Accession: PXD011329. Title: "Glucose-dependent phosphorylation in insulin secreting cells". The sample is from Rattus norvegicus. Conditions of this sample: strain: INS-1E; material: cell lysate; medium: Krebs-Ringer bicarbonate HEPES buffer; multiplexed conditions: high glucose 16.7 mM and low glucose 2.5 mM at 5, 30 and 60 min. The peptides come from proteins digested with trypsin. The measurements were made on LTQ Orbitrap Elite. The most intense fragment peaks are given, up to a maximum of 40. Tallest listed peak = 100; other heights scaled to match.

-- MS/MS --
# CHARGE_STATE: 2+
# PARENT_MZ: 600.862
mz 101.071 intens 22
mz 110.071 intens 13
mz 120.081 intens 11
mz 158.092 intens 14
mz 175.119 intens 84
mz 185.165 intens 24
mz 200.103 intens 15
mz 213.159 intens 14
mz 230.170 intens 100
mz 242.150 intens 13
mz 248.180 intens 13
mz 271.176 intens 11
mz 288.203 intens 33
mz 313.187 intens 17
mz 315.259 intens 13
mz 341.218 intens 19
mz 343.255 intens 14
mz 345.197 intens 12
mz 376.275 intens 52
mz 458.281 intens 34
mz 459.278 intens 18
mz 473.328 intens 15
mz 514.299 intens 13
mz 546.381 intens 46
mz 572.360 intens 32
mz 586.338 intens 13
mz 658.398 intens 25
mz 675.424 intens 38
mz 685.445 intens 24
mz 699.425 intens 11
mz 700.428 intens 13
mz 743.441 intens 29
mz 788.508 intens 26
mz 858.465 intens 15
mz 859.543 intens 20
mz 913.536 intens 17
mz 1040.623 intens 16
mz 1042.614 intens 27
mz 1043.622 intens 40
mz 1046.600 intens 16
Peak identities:
- y1-NH3, 158.09
- y1, 175.12
- whole tag, 230.17
- y2-NH3, 271.18
- y2, 288.20
- a1, 315.26
- b1, 343.26
- b2, 458.28
- b4, 658.40
- y7, 743.44
- y8, 858.47
Peptide call: [TMT6plex]-IDISPSALR (very strong, 99%)
Elemental formula: C50[13C]4H94N13[15N]O16 | Monoisotopic mass: 1199.7077 Da | Intensity explained: 38% | Protein match: Mitochondrial fission regulator 2 (Bclaf1, A0A0G2K1G0) | Organism: Rattus norvegicus | Precursor neutral mass: 1199.709 Da | Order taken from the database: I3-S4, P5-A7